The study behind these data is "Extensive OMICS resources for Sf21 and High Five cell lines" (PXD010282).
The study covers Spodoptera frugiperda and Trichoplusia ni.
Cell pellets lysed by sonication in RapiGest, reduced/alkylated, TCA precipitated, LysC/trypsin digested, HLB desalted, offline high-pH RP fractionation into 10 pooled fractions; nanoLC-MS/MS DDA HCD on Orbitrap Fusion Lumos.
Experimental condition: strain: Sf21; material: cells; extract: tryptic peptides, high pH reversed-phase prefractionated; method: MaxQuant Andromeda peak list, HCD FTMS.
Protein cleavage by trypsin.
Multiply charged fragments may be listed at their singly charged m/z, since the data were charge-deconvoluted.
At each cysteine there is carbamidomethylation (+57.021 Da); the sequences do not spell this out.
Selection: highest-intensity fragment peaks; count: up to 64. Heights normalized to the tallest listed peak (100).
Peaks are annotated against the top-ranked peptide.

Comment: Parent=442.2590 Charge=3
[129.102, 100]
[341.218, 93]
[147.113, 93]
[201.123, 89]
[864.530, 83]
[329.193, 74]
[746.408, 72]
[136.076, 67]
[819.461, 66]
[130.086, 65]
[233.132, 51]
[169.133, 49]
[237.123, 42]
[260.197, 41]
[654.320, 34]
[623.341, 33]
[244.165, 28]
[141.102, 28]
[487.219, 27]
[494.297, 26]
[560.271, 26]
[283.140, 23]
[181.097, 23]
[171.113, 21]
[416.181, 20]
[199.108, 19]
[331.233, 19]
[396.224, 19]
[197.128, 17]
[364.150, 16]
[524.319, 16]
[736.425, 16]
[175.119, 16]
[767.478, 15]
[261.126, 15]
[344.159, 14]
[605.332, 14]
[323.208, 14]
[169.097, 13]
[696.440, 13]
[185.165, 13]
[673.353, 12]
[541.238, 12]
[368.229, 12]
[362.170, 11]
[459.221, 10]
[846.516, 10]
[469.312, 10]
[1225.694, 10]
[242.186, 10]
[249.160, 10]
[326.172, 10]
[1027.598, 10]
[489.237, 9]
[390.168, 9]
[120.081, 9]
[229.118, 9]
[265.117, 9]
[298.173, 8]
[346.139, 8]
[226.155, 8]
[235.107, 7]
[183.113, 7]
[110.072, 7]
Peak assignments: y1+ (147.113); y2+ (244.165); y3+ (341.218); y3++ (171.113); y4+ (469.312); y6+ (696.440); y7+ (767.478); y8+ (864.530); y9+ (1027.598); y11+ (1225.694); b2+ (197.128); b3+ (298.173); y1-H2O+ (129.102); y1-NH3+ (130.086); y2-H2O+ (226.155); y3-H2O+ (323.208); a2+ (169.133); PAN internal (283.140); PTY-H2O internal (344.159); PTY internal (362.170); PANL internal (396.224); PTYP internal (459.221); PANLK internal (524.319); immonium Y (136.076)
Best hit: VPTYPANLKPPK (confidence 99%)
Mods: none
Chemical formula: C63H101N15O16
Monoisotopic mass: 1323.7551 Da
Precursor mass error: +0.1 ppm
Matched intensity: 46%
Cleavages seen: 10 of 11
Source protein: Large ribosomal subunit protein uL16m (LOC118266901, A0A2H1WHI6)
Residues: 52-63
Order not shown by the fragments: N7-L8